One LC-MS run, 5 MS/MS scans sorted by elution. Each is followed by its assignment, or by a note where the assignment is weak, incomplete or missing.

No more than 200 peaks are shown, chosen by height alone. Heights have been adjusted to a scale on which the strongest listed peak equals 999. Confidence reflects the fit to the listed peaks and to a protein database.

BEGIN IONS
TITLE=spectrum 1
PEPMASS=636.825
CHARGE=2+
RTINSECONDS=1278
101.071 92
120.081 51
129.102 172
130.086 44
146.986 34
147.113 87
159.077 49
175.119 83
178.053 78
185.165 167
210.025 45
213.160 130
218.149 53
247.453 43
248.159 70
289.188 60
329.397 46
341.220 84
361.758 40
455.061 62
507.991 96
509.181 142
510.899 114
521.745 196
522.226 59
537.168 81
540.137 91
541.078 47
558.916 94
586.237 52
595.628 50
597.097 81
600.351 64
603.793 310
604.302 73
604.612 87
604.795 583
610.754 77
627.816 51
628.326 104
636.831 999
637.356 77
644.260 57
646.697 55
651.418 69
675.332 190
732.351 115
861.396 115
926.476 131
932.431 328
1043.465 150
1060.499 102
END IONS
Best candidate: IVQAEGEAE[+57.0215]AAK 0.35; else IVQAEGE[+57.0215]AEAAK 0.30; else IVQAE[+57.0215]GEAEAAK 0.10; else something else 0.25
Matched peaks, taking the likeliest candidate:
m/z 147.113: y1
m/z 218.149: y2
m/z 289.188: y3
m/z 675.332: y6
m/z 732.351: y7
m/z 861.396: y8
m/z 932.431: y9
m/z 1060.499: y10
m/z 213.160: b2
m/z 341.220: b3
m/z 129.102: y1-H2O
m/z 130.086: y1-NH3
m/z 1043.465: y10-NH3
m/z 521.745: y10-H2O^2+
m/z 185.165: a2
m/z 627.816: precursor-H2O^2+
m/z 636.831: precursor^2+
m/z 101.071: imm. Q

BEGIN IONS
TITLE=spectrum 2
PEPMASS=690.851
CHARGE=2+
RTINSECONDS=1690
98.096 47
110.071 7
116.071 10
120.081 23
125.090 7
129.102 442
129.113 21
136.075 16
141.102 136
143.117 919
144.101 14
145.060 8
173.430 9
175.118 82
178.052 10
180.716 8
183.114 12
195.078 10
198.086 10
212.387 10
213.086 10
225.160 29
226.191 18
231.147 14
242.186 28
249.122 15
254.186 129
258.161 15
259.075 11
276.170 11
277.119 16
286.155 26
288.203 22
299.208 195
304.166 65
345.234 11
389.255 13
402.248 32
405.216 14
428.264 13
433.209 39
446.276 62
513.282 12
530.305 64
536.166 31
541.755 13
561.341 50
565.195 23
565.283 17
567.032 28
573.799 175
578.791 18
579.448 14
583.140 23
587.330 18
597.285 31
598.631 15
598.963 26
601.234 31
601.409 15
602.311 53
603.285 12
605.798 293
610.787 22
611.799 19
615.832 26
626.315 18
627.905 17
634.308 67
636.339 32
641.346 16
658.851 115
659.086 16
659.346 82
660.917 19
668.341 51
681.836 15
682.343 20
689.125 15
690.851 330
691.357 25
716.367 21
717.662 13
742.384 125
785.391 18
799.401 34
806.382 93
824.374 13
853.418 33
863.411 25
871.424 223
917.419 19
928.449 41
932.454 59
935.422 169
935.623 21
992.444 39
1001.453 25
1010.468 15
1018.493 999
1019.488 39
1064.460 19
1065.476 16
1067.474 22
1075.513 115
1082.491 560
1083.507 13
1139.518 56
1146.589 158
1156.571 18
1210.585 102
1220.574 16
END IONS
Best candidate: [+57.0215]-IKFEM[+15.9949]EQNLR 0.75; else something else 0.25
Matched peaks:
m/z 175.118: y1
m/z 288.203: y2
m/z 402.248: y3
m/z 530.305: y4
m/z 806.382: y6
m/z 935.422: y7
m/z 1082.491: y8
m/z 541.755: y8^2+
m/z 1210.585: y9
m/z 605.798: y9^2+
m/z 299.208: b2
m/z 446.276: b3
m/z 513.282: y4-NH3
m/z 742.384: y6-CH4SO
m/z 871.424: y7-CH4SO
m/z 917.419: y7-H2O
m/z 1018.493: y8-CH4SO
m/z 1146.589: y9-CH4SO
m/z 573.799: y9-CH4SO^2+
m/z 597.285: y9-NH3^2+
m/z 428.264: b3-H2O
m/z 143.117: a1
m/z 658.851: precursor-CH4SO^2+
m/z 682.343: precursor-NH3^2+
m/z 690.851: precursor^2+
m/z 405.216: int KFE
m/z 120.081: imm. F
m/z 129.113: imm. R
m/z 691.357: precursor^2+ isotope
m/z 1019.488: y8-CH4SO isotope

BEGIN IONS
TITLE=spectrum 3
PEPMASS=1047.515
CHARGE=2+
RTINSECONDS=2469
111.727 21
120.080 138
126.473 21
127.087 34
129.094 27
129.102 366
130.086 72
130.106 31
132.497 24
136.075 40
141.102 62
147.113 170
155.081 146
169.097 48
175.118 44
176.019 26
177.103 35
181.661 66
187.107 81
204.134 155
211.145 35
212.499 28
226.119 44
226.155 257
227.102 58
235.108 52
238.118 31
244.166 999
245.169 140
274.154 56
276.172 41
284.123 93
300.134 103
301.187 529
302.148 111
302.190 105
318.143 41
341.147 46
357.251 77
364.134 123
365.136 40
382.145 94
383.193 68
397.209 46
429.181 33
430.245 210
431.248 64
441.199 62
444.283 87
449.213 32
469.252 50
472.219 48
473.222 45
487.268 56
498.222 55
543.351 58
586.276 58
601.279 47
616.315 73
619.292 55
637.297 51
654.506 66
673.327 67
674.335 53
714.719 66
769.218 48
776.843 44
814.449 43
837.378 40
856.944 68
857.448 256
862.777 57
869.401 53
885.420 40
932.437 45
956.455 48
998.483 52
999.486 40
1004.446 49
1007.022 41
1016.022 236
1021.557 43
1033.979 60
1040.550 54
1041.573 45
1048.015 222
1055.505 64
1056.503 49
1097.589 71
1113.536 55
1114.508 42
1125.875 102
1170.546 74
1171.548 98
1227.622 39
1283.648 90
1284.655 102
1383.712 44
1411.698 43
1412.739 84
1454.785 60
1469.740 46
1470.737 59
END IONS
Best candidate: FSM[+15.9949]PGFKGEGPE[+57.0215]VDVSLPK 0.40; else FSM[+15.9949]PGFKGEGPEVD[+57.0215]VSLPK 0.30; else something else 0.30
Matched peaks, taking the likeliest candidate:
m/z 147.113: y1
m/z 244.166: y2
m/z 357.251: y3
m/z 444.283: y4
m/z 543.351: y5
m/z 1040.550: y9
m/z 1097.589: y10
m/z 1283.648: y12
m/z 856.944: y16^2+
m/z 235.108: b2
m/z 382.145: b3
m/z 869.401: b16^2+
m/z 129.102: y1-H2O
m/z 130.086: y1-NH3
m/z 226.155: y2-H2O
m/z 318.143: b3-CH4SO
m/z 364.134: b3-H2O
m/z 472.219: b5-CH4SO
m/z 619.292: b6-CH4SO
m/z 284.123: int EGP
m/z 302.148: int PGF
m/z 341.147: int GPE[+57.0215]
m/z 383.193: int PE[+57.0215]V
m/z 430.245: int PGFK
m/z 487.268: int PGFKG
m/z 498.222: int PE[+57.0215]VD
m/z 120.080: imm. F
m/z 130.106: y1-H2O isotope
m/z 245.169: y2 isotope
m/z 365.136: b3-H2O isotope
m/z 431.248: int PGFK isotope
m/z 1284.655: y12 isotope

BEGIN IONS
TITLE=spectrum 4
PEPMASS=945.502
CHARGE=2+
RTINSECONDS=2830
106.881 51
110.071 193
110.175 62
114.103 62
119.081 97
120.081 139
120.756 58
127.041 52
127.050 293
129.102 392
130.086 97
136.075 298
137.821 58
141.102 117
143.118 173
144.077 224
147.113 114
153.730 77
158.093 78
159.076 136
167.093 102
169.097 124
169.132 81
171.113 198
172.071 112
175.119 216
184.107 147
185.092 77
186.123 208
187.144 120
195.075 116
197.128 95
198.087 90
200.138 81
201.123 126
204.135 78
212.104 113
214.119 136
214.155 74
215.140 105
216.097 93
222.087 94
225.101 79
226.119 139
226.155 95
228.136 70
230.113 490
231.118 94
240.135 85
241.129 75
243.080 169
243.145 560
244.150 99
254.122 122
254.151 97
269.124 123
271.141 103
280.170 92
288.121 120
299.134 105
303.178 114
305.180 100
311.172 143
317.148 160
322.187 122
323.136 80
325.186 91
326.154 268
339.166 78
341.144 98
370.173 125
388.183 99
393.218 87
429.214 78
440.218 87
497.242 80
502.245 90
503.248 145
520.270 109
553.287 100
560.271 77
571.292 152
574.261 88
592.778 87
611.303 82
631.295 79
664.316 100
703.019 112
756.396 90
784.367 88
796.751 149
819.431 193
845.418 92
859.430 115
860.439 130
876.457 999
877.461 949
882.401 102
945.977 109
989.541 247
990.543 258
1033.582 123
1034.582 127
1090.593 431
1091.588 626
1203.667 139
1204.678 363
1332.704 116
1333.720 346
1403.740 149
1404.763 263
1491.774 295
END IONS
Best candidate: AVTQSAEITIPVTFE[+57.0215]AR 0.55; else something else 0.45
Matched peaks:
m/z 175.119: y1
m/z 876.457: y7
m/z 989.541: y8
m/z 1090.593: y9
m/z 1203.667: y10
m/z 1332.704: y11
m/z 1403.740: y12
m/z 860.439: y15^2+
m/z 171.113: b2
m/z 158.093: y1-NH3
m/z 859.430: y7-NH3
m/z 254.151: b3-H2O
m/z 143.118: a2
m/z 288.121: int SAE
m/z 388.183: int TQSA
m/z 120.081: imm. F
m/z 877.461: y7 isotope
m/z 990.543: y8 isotope

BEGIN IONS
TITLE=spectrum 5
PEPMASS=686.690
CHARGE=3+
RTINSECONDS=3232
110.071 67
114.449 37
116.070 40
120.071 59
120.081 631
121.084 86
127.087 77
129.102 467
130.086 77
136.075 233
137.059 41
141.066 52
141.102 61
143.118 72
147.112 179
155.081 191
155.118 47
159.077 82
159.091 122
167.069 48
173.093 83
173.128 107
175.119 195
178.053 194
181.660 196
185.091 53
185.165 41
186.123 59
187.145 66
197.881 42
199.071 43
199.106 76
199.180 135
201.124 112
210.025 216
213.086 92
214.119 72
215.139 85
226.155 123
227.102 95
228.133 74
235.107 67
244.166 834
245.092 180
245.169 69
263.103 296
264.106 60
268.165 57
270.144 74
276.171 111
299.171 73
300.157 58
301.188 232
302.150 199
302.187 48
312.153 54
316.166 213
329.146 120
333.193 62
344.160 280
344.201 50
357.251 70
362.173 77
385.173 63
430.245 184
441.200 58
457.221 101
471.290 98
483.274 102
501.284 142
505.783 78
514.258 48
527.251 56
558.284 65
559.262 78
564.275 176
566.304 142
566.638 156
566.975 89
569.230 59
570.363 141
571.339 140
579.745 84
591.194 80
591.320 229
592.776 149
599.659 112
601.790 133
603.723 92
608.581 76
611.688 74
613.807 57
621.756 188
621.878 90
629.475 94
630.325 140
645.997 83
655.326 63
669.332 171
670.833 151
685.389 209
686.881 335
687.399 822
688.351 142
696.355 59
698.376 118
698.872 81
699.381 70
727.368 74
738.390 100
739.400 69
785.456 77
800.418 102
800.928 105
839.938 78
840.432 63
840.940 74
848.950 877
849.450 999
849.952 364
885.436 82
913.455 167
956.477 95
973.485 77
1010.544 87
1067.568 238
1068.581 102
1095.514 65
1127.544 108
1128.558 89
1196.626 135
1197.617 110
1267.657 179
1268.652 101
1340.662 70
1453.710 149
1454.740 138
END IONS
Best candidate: [+27.9949]-FSVPGFKAEGPEVDVNLPK 0.70; else FS[+27.9949]VPGFKAEGPEVDVNLPK 0.20
Matched peaks, taking the likeliest candidate:
m/z 147.112: y1
m/z 244.166: y2
m/z 357.251: y3
m/z 471.290: y4
m/z 570.363: y5
m/z 1010.544: y9
m/z 505.783: y9^2+
m/z 1067.568: y10
m/z 1196.626: y11
m/z 1267.657: y12
m/z 698.376: y13^2+
m/z 800.418: y15^2+
m/z 848.950: y16^2+
m/z 566.304: y16^3+
m/z 263.103: b2
m/z 362.173: b3
m/z 956.477: b18^2+
m/z 129.102: y1-H2O
m/z 130.086: y1-NH3
m/z 226.155: y2-H2O
m/z 839.938: y16-H2O^2+
m/z 245.092: b2-H2O
m/z 344.160: b3-H2O
m/z 973.485: b9-H2O
m/z 1127.544: b11-H2O
m/z 564.275: b11-H2O^2+
m/z 235.107: a2
m/z 302.150: int PGF
m/z 329.146: int DVN
m/z 333.193: int GFK
m/z 430.245: int PGFK
m/z 441.200: int PEVD
m/z 501.284: int PGFKA
m/z 630.325: int PGFKAE
m/z 120.081: imm. F
m/z 121.084: imm. F isotope
m/z 245.169: y2 isotope
m/z 264.106: b2 isotope
m/z 566.638: y16^3+ isotope
m/z 566.975: y16^3+ 2nd isotope
m/z 698.872: y13^2+ isotope
m/z 840.432: y16-H2O^2+ isotope
m/z 840.940: y16-H2O^2+ 2nd isotope
m/z 849.450: y16^2+ isotope
m/z 849.952: y16^2+ 2nd isotope
m/z 1128.558: b11-H2O isotope
m/z 1268.652: y12 isotope

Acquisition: In terms of species, the sample is from Mus musculus. Experimental condition: material: keratinocytes; genotype: Cre-inducible TurboID-MAP3K1 transgenic. The sample was digested using trypsin. Fragmentation: HCD; instrument: Orbitrap Eclipse.